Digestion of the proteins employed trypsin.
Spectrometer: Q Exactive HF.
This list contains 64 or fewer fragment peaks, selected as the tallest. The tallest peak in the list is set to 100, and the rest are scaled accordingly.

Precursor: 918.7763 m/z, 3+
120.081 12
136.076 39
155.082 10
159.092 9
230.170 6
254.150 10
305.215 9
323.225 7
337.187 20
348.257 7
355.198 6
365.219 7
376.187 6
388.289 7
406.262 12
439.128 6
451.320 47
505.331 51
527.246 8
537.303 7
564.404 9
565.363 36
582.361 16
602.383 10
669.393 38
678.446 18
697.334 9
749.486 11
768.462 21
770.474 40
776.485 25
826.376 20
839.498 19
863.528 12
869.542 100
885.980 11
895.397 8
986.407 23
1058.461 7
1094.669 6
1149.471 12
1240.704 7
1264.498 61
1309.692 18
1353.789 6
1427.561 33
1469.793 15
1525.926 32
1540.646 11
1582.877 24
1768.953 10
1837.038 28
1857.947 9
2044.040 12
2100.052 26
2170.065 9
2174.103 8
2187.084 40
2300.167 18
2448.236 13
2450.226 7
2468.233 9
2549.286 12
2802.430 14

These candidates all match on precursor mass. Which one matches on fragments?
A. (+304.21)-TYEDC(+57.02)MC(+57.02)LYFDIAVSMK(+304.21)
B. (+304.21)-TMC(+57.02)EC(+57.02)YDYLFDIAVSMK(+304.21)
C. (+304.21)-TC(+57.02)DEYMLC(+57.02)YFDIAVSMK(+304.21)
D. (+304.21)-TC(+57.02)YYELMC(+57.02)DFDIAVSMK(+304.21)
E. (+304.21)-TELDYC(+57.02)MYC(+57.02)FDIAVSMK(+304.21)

Option: B; peptide: (+304.21)-TMC(+57.02)EC(+57.02)YDYLFDIAVSMK(+304.21). b and y ions matched: 8 for A, 14 for B, 7 for C, 7 for D and 7 for E.

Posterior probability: 0.99
Peak annotations: 120.081 = Imm-F | 136.076 = Imm-Y | 305.215 = whole tag | 376.187 = LFD internal | 406.262 = b(1) | 439.128 = C(+57.02)YD internal | 451.320 = y(1) | 537.303 = b(2) | 582.361 = y(2) | 669.393 = y(3) | 697.334 = b(3) | 768.462 = y(4) | 826.376 = b(4) | 839.498 = y(5) | 986.407 = b(5) | 1149.471 = b(6) | 1264.498 = b(7) | 1427.561 = b(8) | 1540.646 = b(9)